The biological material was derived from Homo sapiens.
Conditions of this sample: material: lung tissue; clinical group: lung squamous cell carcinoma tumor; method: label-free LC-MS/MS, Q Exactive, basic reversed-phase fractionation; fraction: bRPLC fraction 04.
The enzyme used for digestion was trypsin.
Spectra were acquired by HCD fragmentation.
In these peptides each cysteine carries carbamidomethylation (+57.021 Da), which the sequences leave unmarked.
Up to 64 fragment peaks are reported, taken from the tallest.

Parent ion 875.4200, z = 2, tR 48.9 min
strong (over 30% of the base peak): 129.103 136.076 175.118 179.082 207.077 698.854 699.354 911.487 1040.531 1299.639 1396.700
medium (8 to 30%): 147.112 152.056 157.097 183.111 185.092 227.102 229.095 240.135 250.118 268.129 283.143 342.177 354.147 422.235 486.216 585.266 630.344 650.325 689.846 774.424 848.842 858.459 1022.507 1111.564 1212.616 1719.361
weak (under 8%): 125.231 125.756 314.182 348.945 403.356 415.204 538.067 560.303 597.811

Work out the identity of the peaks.
136.076 imm. Y; 157.097 internal PS-28; 175.118 y1; 179.082 a1; 185.092 internal PS; 207.077 b1; 354.147 b2; 415.204 y3-17; 560.303 y4; 597.811 y10-18^2+; 650.325 y11^2+; 689.846 y12-18^2+; 698.854 y12^2+; 699.354 y12^2+ M+1; 774.424 y6; 911.487 y7; 1022.507 y8-18; 1040.531 y8; 1111.564 y9; 1212.616 y10; 1299.639 y11; 1396.700 y12

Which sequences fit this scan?
(carb)-YFPSTAEHTLQWAR (confident)

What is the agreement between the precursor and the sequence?
Taking 875.4208 as the calculated m/z, the error equals -0.9 ppm.

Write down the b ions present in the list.
b1 and b2.

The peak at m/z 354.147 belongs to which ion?
The annotation at m/z 354.147 is b2, which stands for the first 2 residues (YF), charge 1+.

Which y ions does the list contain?
y1, y4, y6, y7, y8, y9, y10, y11 and y12.